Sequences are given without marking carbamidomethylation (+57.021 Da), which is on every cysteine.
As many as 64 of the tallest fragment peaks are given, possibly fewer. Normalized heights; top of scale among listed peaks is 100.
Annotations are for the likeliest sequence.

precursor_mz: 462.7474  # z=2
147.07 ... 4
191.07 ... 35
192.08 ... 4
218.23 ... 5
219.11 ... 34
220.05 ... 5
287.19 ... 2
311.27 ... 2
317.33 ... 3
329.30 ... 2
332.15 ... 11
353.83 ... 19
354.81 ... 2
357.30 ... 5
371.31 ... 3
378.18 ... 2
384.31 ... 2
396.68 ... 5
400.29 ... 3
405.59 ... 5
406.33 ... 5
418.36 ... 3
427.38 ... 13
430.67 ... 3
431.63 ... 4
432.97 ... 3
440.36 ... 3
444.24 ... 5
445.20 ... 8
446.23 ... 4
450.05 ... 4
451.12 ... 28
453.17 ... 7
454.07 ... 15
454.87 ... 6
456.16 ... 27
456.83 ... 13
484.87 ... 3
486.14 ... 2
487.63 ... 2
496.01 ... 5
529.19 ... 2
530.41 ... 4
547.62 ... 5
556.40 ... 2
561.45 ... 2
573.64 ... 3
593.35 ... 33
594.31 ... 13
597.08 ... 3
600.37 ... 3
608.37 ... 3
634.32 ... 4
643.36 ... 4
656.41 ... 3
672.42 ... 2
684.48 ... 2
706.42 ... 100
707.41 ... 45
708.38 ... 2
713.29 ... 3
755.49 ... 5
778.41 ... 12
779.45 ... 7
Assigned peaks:
y1	147.07
y2	218.23
y3	317.33
y5	593.35
y6	706.42
y6++	353.83
y7++	427.38
b2	219.11
b3	332.15
b5	608.37
b7	778.41
a2	191.07
precursor-H2O++	454.07
y5 isotope	594.31
b7 isotope	779.45
Peptide: AFLEM[+15.9949]VAK - firm, 99%
Calculated monoisotopic mass: 923.4786 Da
Precursor error: +1.7 ppm
Share of listed intensity explained: 53%
Backbone bonds with an ion: 6 of 7
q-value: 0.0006
Residues whose order the peaks leave open: E4-M5

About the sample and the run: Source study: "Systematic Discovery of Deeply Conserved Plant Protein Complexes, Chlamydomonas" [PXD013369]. Sample organism: Chlamydomonas reinhardtii. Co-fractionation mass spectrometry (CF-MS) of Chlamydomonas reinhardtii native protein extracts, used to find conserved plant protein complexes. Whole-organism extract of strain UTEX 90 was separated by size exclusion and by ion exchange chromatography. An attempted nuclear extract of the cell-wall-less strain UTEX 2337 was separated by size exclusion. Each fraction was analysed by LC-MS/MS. Sample conditions: run type: fraction series; strain: UTEX 2337 (cell wall-less); material: whole cells; extract: nuclear extract (CelLytic PN kit); method: size exclusion fractionation (BioSep-SEC-s4000), Orbitrap Fusion; fraction: 27. Digestion protease: trypsin. Fragment m/z values are accurate only to about 0.5.